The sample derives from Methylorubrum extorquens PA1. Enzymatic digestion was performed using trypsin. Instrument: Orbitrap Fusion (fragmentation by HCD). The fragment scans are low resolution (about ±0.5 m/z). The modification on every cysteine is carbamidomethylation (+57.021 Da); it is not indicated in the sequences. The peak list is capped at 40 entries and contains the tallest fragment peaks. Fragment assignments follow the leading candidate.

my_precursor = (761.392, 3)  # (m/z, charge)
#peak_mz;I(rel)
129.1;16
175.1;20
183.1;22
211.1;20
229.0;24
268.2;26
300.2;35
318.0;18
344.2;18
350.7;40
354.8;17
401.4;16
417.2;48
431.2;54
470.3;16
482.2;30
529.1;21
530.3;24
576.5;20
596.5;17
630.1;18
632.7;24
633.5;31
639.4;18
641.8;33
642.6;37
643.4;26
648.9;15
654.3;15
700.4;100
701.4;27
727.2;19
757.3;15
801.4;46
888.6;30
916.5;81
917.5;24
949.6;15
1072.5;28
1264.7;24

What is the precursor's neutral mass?
2281.154 Da, the result of (m/z minus 1.00728) times 3.

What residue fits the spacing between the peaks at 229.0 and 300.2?
The spacing of 71.2 matches alanine (A), whose residue mass is 71.0.

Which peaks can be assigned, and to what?
y1 at 175.1 | b2-H2O at 211.1 | b2 at 229.0 | b3 at 300.2 | y6 2+ at 350.7 | y7 2+ at 401.4 | y3 at 417.2 | b4 at 431.2 | y12 2+ at 641.8 | y6 at 700.4 | y6 M+1 at 701.4 | y7 at 801.4 | y8 at 916.5 | y8 M+1 at 917.5 | y10 at 1072.5

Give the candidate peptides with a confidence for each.
IDAMIVEDLPLGVDTPADLER [99%]